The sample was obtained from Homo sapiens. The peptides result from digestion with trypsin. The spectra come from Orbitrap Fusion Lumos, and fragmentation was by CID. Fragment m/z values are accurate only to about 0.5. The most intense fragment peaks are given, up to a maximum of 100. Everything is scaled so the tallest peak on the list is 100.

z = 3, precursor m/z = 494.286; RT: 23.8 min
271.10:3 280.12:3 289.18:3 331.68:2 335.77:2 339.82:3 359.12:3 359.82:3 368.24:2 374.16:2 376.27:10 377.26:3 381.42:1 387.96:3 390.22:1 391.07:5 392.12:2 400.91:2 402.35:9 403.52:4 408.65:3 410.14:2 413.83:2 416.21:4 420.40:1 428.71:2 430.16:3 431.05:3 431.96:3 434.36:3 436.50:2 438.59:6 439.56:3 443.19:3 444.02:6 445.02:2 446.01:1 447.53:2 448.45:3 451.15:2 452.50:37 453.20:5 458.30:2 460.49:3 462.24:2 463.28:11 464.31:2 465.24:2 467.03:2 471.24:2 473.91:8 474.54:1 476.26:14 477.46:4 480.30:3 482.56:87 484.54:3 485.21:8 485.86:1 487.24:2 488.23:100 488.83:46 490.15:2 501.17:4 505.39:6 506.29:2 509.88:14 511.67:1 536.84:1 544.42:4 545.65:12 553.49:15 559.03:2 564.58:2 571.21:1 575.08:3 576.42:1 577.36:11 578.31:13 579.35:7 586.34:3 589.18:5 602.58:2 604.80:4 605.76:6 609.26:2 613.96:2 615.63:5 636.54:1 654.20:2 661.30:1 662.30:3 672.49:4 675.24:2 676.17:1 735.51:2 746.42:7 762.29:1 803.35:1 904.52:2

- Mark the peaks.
  y1 = 376.27 | y2 = 463.28 | y3 = 577.36 | y7²⁺ = 452.50 | b2 = 271.10 | b3 = 368.24 | b5 = 578.31 | b7 = 746.42 | b8²⁺ = 402.35 | b9 = 904.52 | b10²⁺ = 509.88 | b11²⁺ = 553.49 | precursor-H2O³⁺ = 488.23 | y1 13C = 377.26 | y2 13C = 464.31 | b5 13C = 579.35

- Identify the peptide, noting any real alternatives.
  NRPPLPAGTNSK(+229.16)
Probability: 0.99

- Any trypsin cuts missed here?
  No missed cleavages.

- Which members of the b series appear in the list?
  b2, b3, b5, b7, b8, b9, b10 and b11.